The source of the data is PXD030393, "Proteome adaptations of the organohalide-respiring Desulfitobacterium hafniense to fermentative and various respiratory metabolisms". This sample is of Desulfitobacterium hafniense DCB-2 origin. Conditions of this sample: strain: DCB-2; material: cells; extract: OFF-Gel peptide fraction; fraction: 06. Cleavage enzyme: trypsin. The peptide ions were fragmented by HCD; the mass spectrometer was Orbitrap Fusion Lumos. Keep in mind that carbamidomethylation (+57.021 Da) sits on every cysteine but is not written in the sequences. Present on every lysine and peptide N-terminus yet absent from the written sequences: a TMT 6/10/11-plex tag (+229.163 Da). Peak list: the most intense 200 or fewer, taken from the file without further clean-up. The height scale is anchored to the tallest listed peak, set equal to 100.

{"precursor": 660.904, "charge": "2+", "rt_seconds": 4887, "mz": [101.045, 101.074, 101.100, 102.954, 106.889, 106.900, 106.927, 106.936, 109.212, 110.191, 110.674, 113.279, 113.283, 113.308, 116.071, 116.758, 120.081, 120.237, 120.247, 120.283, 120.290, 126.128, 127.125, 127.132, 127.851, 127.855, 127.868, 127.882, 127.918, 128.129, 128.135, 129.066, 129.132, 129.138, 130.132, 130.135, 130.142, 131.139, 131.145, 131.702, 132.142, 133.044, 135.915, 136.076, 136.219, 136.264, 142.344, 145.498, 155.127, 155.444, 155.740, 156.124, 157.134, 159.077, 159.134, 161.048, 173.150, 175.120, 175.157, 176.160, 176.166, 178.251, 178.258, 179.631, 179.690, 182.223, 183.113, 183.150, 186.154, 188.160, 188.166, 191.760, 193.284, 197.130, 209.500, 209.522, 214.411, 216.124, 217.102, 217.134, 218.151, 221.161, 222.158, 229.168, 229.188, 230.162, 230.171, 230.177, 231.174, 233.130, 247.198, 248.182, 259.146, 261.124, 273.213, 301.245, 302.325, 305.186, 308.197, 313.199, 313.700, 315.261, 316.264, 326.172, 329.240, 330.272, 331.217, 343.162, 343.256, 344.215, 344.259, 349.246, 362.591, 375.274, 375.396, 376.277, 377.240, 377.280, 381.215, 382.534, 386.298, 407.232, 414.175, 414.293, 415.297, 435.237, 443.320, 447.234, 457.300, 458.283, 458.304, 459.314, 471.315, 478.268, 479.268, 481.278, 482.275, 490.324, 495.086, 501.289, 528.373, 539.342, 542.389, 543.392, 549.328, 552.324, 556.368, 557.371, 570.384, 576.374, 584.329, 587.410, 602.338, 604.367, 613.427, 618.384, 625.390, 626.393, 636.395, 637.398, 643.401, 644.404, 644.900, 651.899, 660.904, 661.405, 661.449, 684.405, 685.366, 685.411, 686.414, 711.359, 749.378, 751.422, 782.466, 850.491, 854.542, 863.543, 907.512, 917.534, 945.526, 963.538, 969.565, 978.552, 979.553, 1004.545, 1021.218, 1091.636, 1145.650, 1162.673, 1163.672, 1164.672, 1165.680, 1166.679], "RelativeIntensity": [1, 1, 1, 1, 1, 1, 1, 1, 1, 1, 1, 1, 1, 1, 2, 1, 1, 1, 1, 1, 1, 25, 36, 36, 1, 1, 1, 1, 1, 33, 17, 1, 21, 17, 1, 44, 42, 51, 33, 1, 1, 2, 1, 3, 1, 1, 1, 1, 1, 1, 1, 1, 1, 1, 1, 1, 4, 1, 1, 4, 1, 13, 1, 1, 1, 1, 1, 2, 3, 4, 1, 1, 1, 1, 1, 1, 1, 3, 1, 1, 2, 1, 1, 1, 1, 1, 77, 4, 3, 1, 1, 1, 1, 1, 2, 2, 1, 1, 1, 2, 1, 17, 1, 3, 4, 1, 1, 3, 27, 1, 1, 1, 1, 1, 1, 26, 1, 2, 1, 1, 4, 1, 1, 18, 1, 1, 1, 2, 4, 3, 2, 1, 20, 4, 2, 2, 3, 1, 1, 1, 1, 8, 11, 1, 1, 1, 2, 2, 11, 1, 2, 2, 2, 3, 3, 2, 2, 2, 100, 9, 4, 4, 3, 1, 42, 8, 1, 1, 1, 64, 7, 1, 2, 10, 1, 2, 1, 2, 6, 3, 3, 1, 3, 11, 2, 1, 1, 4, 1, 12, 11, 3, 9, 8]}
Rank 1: LAGVDPYK
Certainty: 99%
Modifications: only the fixed ones
Chemical formula: C56[13C]8H103N11[15N]2O16
Calculated monoisotopic mass: 1319.7855 Da
Bonds covered: 7 of 7
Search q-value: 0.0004
Source protein: Sigma54 specific transcriptional regulator, Fis family (Dhaf_1900, B8FQQ1)
Position in protein: 63-70
Taxon: Desulfitobacterium hafniense
Residues whose order the peaks leave open: none
Assigned peaks: 126.13 = tag reporter; 127.13 = tag reporter; 127.13 = tag reporter; 128.13 = tag reporter; 128.14 = tag reporter; 129.07 = int AG; 129.13 = tag reporter; 129.14 = tag reporter; 130.13 = tag reporter; 130.14 = tag reporter; 130.14 = tag reporter; 131.14 = tag reporter; 131.15 = tag reporter; 132.14 = tag reporter isotope; 136.08 = Y immonium; 230.17 = tag ion; 231.17 = tag ion isotope; 233.13 = int PY-CO; 261.12 = int PY; 315.26 = a1; 316.26 = a1 isotope; 343.16 = int AGVD; 343.26 = b1; 344.26 = b1 isotope; 376.28 = y1; 377.28 = y1 isotope; 386.30 = a2; 414.29 = b2; 415.30 = b2 isotope; 443.32 = a3; 471.32 = b3; 539.34 = y2; 542.39 = a4; 543.39 = a4 isotope; 570.38 = b4; 618.38 = y3-H2O; 636.40 = y3; 637.40 = y3 isotope; 651.90 = precursor-H2O++; 660.90 = precursor++; 661.41 = precursor++ isotope; 685.41 = b5; 686.41 = b5 isotope; 751.42 = y4; 782.47 = b6; 850.49 = y5; 907.51 = y6; 917.53 = a7; 945.53 = b7; 978.55 = y7; 979.55 = y7 isotope